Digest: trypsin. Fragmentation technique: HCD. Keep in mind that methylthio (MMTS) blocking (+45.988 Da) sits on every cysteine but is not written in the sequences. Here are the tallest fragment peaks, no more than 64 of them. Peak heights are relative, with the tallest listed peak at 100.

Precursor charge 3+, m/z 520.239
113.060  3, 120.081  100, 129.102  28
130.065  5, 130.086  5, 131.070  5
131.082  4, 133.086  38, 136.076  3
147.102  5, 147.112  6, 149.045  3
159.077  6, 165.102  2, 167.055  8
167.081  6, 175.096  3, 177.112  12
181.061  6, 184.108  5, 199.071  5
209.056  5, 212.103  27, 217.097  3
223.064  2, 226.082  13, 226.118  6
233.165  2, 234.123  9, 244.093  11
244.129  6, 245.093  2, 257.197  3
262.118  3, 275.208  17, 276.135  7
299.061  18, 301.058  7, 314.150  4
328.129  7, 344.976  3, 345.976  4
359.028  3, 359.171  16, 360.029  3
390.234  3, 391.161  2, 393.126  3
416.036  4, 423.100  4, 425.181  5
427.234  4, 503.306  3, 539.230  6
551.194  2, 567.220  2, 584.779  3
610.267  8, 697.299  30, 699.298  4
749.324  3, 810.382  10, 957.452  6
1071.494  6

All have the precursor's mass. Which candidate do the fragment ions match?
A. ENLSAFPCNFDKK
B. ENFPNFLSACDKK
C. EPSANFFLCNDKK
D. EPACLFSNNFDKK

ENFPNFLSACDKK, choice B.

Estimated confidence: secure
Ion assignments: immonium F (120.081), y_6 (697.299), y_1-H2O (129.102), int(PN) (212.103), y_2 (275.208), int(NFP) (359.171), b_2-H2O (226.082), b_2 (244.093), y_7 (810.382), int(NF-CO) (234.123), y_5 (610.267), y_1 (147.112), int(SA) (159.077), y_9 (1071.494), y_8 (957.452), y_4 (539.230), int(DK) (244.129), y_1-NH3 (130.086), int(PN-CO) (184.108), int(SA-CO) (131.082), int(SACD) (423.100), y_3 (390.234), int(NF) (262.118), int(CDK) (393.126), b_6 (749.324), y_10²⁺ (584.779), y_2-H2O (257.197), b_3 (391.161)